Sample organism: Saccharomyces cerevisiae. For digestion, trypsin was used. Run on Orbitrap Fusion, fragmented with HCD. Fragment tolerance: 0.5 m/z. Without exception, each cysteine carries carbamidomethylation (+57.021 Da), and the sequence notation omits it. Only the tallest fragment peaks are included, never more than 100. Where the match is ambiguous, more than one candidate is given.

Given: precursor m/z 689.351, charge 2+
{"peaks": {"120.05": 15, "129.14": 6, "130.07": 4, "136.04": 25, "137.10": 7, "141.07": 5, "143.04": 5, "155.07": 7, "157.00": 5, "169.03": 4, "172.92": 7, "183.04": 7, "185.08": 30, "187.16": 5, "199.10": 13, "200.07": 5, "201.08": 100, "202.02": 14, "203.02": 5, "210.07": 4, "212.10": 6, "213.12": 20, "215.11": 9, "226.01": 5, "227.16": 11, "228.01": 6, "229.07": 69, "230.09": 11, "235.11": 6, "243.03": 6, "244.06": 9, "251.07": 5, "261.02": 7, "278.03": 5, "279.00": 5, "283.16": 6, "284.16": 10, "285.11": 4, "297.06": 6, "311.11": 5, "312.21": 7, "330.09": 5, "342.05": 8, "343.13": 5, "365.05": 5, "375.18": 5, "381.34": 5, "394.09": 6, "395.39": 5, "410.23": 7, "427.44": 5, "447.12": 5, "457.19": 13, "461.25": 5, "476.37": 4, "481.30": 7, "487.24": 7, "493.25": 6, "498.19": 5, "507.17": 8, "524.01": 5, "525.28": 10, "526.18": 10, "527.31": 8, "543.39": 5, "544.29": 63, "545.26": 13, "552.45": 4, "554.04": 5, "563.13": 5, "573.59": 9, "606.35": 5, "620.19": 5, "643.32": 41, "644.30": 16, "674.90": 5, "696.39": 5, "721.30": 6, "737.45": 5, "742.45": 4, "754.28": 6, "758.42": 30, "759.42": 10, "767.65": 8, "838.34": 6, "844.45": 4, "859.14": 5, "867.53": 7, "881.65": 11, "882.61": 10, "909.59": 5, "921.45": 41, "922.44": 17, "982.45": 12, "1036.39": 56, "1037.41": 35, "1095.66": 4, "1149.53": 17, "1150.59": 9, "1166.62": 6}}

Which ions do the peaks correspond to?
y1: 185.08
y3: 447.12
y4: 544.29
y5: 643.32
y6: 758.42
y7: 921.45
y7^2+: 461.25
y8: 1036.39
y9: 1149.53
b2: 229.07
b4: 457.19
b5: 620.19
a2: 201.08
Imm-Y: 136.04
y4 M+1: 545.26
y5 M+1: 644.30
y6 M+1: 759.42
y7 M+1: 922.44
y8 M+1: 1037.41
y9 M+1: 1150.59

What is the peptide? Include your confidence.
1. DIIDYDVPVYR[Label:13C(6)15N(4)]: 99%

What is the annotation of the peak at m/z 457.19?
m/z 457.19: b4, the first 4 residues (DIID), charge 1+.

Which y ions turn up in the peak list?
y1, y3, y4, y5, y6, y7, y8 and y9.

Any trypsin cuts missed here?
Missed cleavages: none.